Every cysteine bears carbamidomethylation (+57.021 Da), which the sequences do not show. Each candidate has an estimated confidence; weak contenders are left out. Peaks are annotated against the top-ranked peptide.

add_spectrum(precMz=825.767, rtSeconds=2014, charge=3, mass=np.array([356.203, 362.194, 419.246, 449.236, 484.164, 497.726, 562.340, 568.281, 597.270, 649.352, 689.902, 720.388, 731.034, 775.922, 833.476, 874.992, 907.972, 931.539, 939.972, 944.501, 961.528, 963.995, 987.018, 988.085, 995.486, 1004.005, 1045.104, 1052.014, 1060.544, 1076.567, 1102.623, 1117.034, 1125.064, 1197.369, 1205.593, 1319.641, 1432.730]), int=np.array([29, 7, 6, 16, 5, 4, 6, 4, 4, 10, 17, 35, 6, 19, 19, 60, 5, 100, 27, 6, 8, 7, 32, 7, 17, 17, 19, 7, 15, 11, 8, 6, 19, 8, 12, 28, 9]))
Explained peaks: {"y4": 449.236, "y6 +SL": 649.352, "y7 +A": 720.388, "y8 +L": 833.476, "y9 +Q": 961.528, "y10 +D": 1076.567, "y11 +E": 1205.593, "y12 +N": 1319.641, "y13 +L": 1432.730, "y17++": 939.972, "y18++ +Q": 1004.005, "y19++ +I": 1060.544, "y20++ +E": 1125.064, "y9-NH3": 944.501, "y17-CH4SO++": 907.972, "y18-NH3++": 995.486, "y19-NH3++": 1052.014}
Interpretation: LLEIQGNM(ox)KLNEDQLASLSSQK (prob. 99%)
Mods: oxidation on M8; Monoisotopic mass: 2474.2687 Da; Backbone bonds with an ion: 13 of 21; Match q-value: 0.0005; Precursor neutral mass: 2474.279 Da; Residues the ladder does not order: G6-K9, S17-L18, S19-K22

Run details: Sample origin: Arabidopsis thaliana. Sample details: strain: Col-0; time: 2.5 weeks growth; medium: soil, 16 hour photoperiod. Proteins were subjected to digestion with trypsin. Measurements were performed with Q Exactive as the instrument.